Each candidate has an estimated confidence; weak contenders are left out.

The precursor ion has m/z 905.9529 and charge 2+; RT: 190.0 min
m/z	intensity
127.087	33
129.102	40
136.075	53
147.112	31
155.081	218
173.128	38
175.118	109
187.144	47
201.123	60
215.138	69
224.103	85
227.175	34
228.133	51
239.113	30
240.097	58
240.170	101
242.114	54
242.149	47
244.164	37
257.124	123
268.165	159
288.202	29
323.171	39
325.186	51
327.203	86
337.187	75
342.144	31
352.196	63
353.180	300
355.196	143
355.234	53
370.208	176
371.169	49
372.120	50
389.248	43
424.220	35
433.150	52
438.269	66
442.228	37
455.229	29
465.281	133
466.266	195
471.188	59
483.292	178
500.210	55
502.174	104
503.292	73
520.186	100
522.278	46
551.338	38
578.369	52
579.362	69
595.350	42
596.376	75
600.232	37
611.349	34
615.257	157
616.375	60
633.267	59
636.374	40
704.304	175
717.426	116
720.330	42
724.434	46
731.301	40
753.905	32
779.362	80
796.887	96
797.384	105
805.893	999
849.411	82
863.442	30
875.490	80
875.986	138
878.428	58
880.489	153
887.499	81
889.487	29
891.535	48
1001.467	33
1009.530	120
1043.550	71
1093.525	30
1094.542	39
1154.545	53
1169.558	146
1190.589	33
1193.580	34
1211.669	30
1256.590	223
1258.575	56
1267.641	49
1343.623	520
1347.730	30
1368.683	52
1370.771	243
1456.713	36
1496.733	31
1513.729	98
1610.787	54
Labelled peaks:
| m/z | ion |
|---|---|
| 175.118 | y1 |
| 288.202 | y2 |
| 389.248 | y3 |
| 503.292 | y4 |
| 616.375 | y5 |
| 717.426 | y6 |
| 880.489 | y7 |
| 1009.530 | y8 |
| 1169.558 | y9 |
| 1256.590 | y10 |
| 1343.623 | y11 |
| 1456.713 | y12 |
| 1513.729 | y13 |
| 1610.787 | y14 |
| 805.893 | y14^2 |
| 849.411 | y15^2 |
| 201.123 | b2 |
| 355.196 | b4 |
| 796.887 | y14-18^2 |
| 797.384 | y14-17^2 |
| 337.187 | b4-18 |
| 173.128 | a2 |
| 327.203 | a4 |
| 224.103 | int SPG-18 |
| 242.114 | int SPG |
| 268.165 | int PGI |
| 442.228 | int PGISS |
| 136.075 | imm. Y |
Suggested sequence: ISPGISSC(+57.02)EYTLNTLR
Match confidence: firm, 99%
Calculated monoisotopic mass: 1809.8931 Da
Mass error: -1.0 ppm
Explained intensity: 43%
Backbone bonds with an ion: 15 of 15
Source protein: Kinesin-like protein KIF2C (KIF2C, Q99661)
Residues: 565-580
Species: Homo sapiens
Order not shown by the fragments: none

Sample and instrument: The sample under study is from Homo sapiens. Experimental condition: strain: K562; treatment: none (nuclear proteome); extract: nuclear extract, FASP digest; method: label-free, SAX fractionation; fraction: SAX pH 11. Fragmentation was carried out by HCD.